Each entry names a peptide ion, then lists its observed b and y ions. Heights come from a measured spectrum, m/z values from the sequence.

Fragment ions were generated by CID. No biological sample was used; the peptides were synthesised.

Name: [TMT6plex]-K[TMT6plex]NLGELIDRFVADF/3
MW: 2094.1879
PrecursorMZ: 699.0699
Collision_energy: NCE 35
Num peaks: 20
351.239 200 b2^2
352.150 200 y3
407.781 300 b3^2
436.292 100 b4^2
500.813 999 b5^2
557.355 500 b6^2
613.897 600 b7^2
671.411 999 b8^2
749.461 100 b9^2
754.388 600 y6
754.891 300 y13^2
814.555 600 b3
822.995 100 b10^2
869.415 200 y7
872.530 600 b11^2
908.048 500 b12^2
965.562 400 b13^2
982.499 200 y8
1095.583 200 y9
1281.647 200 y11

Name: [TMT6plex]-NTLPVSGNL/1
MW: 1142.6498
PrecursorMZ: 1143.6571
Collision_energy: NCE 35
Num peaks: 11
344.213 60 b1
445.261 280 b2
558.345 999 b3
586.320 280 y6
655.398 100 b4
699.404 60 y7
754.466 519 b5
800.451 10 y8
841.498 310 b6
898.520 170 b7
1012.562 909 b8

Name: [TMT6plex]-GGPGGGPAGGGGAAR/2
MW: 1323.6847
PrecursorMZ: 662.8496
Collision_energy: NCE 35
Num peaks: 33
246.156 20 y2
287.192 340 b1
317.193 40 y3
344.213 500 b2
357.188 70 y9^2
374.215 40 y4
385.699 20 y10^2
414.210 90 y11^2
431.236 100 y5
441.266 50 b3
442.720 20 y12^2
488.258 120 y6
491.247 150 y13^2
498.287 280 b4
519.757 90 y14^2
545.279 370 y7
555.309 509 b5
612.330 919 b6
616.316 60 y8
709.383 70 b7
713.369 539 y9
770.390 430 y10
780.420 739 b8
827.412 320 y11
837.442 380 b9
884.433 190 y12
894.463 310 b10
951.485 190 b11
981.486 999 y13
1008.506 200 b12
1038.508 679 y14
1079.543 539 b13
1150.580 709 b14

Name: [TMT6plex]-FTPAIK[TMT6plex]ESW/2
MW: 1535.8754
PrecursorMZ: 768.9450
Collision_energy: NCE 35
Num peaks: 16
377.239 360 b1
478.286 450 b2
530.305 20 y7^2
558.863 260 b6^2
575.339 10 b3
580.829 20 y8^2
623.384 689 b7^2
646.376 110 b4
666.900 539 b8^2
759.460 310 b5
778.430 160 y4
891.514 90 y5
962.551 60 y6
1059.604 999 y7
1116.718 50 b6
1160.651 390 y8

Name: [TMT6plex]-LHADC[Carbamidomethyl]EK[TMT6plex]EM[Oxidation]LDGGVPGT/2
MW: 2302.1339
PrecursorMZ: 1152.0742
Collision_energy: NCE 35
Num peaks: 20
480.313 20 b2
551.350 20 b3
666.377 90 b4
721.379 20 b8^2
794.897 20 b9^2
819.389 20 y13^2
851.439 30 b10^2
876.903 210 y14^2
908.952 569 b11^2
912.421 10 y15^2
937.463 30 b12^2
955.451 20 b6
965.974 100 b13^2
1015.508 999 b14^2
1092.545 40 b16^2
1312.708 10 b7
1348.698 10 y11
1441.751 10 b8
1637.771 20 y13
1816.897 10 b11

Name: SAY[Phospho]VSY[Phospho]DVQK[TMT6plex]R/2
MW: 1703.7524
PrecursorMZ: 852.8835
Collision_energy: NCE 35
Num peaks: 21
402.106 50 b3
437.769 20 y5^2
501.174 30 b4
532.377 60 y2
559.284 20 y6^2
588.207 30 b5
602.800 40 y7^2
652.334 160 y8^2
660.435 60 y3
759.504 180 y4
765.828 70 b10^2
773.849 120 y9^2
809.367 999 y10^2
831.236 150 b6
874.531 50 y5
946.263 50 b7
1045.332 20 b8
1117.560 20 y6
1204.593 20 y7
1530.648 50 b10
1546.691 10 y9

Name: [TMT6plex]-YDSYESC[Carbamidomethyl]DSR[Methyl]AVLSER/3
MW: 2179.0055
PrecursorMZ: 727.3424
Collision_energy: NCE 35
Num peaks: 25
391.194 20 y3
393.234 20 b1
466.270 999 y8^2
504.278 40 y4
508.260 140 b2
523.783 20 y9^2
595.292 30 b3
603.346 60 y5
647.314 180 y11^2
674.383 120 y6
711.836 50 y12^2
753.822 20 b10^2
758.356 70 b4
789.341 30 b11^2
836.883 240 y14^2
838.875 100 b12^2
887.398 130 b5
894.397 50 y15^2
895.417 120 b13^2
931.532 30 y8
938.933 50 b14^2
974.430 20 b6
1003.454 250 b15^2
1134.461 10 b7
1249.488 240 b8

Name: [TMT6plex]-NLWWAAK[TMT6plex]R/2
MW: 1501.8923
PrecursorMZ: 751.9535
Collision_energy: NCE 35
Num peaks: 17
344.213 529 b1
430.769 60 y5^2
457.297 519 b2
523.808 70 y6^2
532.377 80 y2
580.351 90 y7^2
603.414 180 y3
643.377 490 b3
664.898 559 b7^2
674.451 999 y4
829.456 270 b4
860.530 579 y5
900.493 180 b5
971.530 110 b6
1046.610 589 y6
1159.694 240 y7
1328.788 320 b7